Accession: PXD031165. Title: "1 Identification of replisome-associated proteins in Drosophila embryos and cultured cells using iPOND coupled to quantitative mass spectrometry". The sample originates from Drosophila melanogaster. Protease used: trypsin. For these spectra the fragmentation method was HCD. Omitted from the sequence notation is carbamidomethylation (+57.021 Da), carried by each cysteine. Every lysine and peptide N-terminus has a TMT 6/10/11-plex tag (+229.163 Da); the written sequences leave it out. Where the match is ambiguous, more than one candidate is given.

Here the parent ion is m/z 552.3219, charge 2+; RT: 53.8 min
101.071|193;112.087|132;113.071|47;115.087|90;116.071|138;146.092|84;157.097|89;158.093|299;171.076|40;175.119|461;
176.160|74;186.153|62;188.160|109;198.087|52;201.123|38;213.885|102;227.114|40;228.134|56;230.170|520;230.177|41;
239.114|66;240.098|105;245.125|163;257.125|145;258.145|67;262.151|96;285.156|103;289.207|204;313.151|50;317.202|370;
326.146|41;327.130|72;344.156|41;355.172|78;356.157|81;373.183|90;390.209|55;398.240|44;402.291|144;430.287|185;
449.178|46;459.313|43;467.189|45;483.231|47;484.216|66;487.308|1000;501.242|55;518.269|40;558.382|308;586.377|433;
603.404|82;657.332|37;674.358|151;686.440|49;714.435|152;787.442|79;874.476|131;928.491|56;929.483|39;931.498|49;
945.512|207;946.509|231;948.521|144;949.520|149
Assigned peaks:
b3	487.308
whole tag	230.170
y1	175.119
b4	586.377
b1	317.202
a4	558.382
y1-NH3	158.093
a1	289.207
immonium Q	101.071
b2	430.287
y2-NH3	245.125
b5	714.435
y6	674.358
int QQ	257.125
a2	402.291
immonium R-NH3	112.087
int GVQ	285.156
y2	262.151
y3-NH3	373.183
int GV	157.097
y7	787.442
int VQ	228.134
y3	390.209
y4-NH3	501.242
a5	686.440
int IGVQ	398.240
a3	459.313
int QQS-H2O	326.146
int QQS	344.156
y4	518.269
y6-NH3	657.332
Candidate: SIGVQQSR
Match confidence: very high, 99%
Mods: only the fixed ones; Molecular formula: C43[13C]4H83N14[15N]O15; Theoretical neutral mass: 1102.6298 Da; Mass error: -0.5 ppm; Bonds covered: 7 of 7; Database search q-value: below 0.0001; Source protein: Cyclin-dependent kinases regulatory subunit (Cks30A, Q24152); Protein positions: 44-51